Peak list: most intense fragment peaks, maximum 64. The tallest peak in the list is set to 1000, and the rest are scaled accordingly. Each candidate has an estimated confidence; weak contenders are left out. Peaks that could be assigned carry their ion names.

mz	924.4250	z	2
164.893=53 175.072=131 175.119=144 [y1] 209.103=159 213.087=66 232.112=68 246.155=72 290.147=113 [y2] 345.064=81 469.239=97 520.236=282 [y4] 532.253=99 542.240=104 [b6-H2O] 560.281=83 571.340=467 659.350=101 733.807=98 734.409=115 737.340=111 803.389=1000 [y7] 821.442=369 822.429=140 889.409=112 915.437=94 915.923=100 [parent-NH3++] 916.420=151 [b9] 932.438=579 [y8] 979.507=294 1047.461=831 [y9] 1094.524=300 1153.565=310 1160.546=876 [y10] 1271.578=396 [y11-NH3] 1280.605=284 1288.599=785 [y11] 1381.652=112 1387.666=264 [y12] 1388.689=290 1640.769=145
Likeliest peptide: AGATC[Carbamidomethyl]VQLDEPSVTEDR
ID confidence: 99%
Modified residues: carbamidomethylation on C5
Elemental formula: C74H122N22O31S
Monoisotopic mass: 1846.8367 Da
Precursor mass error: -0.7 ppm
Cleavages seen: 9 of 16
Observed mass: 1846.835 Da
Order taken from the database: A1-C5, P11-V13, T14-E15

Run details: The peptides come from proteins digested with trypsin. Which instrument and fragmentation? Q Exactive and HCD.